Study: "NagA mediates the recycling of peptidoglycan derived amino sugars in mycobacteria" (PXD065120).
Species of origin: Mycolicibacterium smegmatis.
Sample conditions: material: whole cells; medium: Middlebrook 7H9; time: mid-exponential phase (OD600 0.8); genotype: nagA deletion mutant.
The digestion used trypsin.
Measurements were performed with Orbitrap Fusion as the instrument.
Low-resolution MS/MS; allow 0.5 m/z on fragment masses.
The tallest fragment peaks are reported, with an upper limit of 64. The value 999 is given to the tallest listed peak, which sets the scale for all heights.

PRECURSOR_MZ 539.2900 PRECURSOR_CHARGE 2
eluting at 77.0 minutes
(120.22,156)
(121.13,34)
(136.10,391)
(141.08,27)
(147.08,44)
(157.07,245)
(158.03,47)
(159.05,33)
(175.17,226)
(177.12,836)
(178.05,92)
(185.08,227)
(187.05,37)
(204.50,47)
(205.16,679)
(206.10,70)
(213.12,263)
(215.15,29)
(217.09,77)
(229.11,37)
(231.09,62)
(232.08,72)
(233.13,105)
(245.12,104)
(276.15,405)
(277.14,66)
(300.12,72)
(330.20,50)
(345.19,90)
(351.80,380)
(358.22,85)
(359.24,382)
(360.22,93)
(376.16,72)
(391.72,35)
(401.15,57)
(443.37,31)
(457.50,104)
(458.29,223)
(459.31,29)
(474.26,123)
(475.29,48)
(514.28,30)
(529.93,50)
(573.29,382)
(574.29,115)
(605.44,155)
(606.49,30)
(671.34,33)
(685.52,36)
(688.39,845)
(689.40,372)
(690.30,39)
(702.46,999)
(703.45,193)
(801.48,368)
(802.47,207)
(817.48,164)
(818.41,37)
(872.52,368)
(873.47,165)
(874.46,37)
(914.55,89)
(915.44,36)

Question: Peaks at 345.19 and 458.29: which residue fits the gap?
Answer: For a gap of 113.10, the match is leucine or isoleucine (L/I), with residue mass 113.08.

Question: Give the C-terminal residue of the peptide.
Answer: R, arginine.

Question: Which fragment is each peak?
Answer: [(120.22, "immonium F"), (157.07, "y1-H2O"), (175.17, "y1"), (215.15, "y2-NH3"), (232.08, "y2"), (233.13, "a2"), (345.19, "y3"), (351.80, "y6++"), (358.22, "b3-H2O"), (376.16, "b3"), (458.29, "y4"), (459.31, "y4 13C"), (605.44, "y5"), (606.49, "y5 13C"), (685.52, "y6-NH3"), (702.46, "y6"), (703.45, "y6 13C"), (817.48, "y7"), (818.41, "y7 13C"), (914.55, "y8"), (915.44, "y8 13C")]

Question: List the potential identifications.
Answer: YPDPFLIGR (prob. 0.99)

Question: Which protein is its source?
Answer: UPF0336 protein MSMEI_1304 (MSMEI_1304, I7FFY1), residues 14 to 22.

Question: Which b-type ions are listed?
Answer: b3.

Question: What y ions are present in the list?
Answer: y1, y2, y3, y4, y5, y6, y7 and y8.